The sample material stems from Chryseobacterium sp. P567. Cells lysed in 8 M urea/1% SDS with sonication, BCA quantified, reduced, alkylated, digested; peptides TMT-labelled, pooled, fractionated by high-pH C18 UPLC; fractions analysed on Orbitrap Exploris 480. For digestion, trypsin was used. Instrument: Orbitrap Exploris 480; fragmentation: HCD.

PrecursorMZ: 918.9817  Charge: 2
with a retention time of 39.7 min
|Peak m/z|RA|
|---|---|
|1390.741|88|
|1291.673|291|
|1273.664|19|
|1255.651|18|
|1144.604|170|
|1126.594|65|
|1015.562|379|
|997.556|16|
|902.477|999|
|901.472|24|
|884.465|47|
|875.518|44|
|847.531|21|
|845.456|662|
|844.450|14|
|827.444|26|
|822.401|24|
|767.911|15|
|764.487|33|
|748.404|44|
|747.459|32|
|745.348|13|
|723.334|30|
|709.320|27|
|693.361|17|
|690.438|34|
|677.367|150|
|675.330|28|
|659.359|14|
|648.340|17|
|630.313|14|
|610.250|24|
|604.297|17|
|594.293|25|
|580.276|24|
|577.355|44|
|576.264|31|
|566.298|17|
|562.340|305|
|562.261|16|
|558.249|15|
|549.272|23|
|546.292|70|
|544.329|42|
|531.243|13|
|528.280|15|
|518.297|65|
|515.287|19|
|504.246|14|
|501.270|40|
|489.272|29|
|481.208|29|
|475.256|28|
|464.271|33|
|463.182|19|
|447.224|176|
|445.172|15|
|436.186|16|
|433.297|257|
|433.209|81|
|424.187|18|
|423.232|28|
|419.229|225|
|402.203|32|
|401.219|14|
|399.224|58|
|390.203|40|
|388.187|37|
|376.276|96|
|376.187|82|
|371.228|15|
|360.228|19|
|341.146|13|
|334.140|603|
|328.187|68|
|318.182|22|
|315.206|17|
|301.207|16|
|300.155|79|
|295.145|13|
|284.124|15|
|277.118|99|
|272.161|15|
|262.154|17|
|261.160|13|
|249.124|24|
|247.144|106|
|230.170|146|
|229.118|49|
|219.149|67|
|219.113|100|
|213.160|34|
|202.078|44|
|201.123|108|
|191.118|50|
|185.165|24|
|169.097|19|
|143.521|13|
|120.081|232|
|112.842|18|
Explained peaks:
- 120.08: Imm-F
- 169.10: int. PA
- 185.17: int. IV-CO
- 191.12: a2+
- 201.12: int. DI-CO
- 213.16: int. IV
- 219.11: b2+
- 219.15: int. VF-CO
- 229.12: int. DI
- 230.17: whole tag
- 247.14: int. VF
- 249.12: int. FE-CO
- 277.12: int. FE
- 284.12: int. PAD
- 300.16: int. ADI
- 328.19: int. DIV
- 334.14: b3+
- 341.15: int. GPAD
- 360.23: int. IVF
- 376.19: int. VFE
- 376.28: y1+
- 390.20: int. FEI
- 399.22: int. ADIV
- 419.23: a4+
- 433.30: y2+
- 447.22: b4+
- 475.26: int. DIVF
- 489.27: int. IVFE
- 518.30: a5+
- 528.28: b5-H2O+
- 544.33: y3-H2O+
- 546.29: b5+
- 562.34: y3+
- 659.36: y4-H2O+
- 677.37: y4+
- 693.36: b6+
- 748.40: y5+
- 822.40: b7+
- 827.44: y6-H2O+
- 845.46: y6+
- 884.47: y7-H2O+
- 902.48: y7+
- 997.56: y8-H2O+
- 1015.56: y8+
- 1126.59: y9-H2O+
- 1144.60: y9+
- 1273.66: y10-H2O+
- 1291.67: y10+
- 1390.74: y11+
ID: FADIVFEIGPADEGK[TMT6plex]
Confidence: 50%
Could also be: FADIVFELGPADEGK[TMT6plex] (confidence 50%)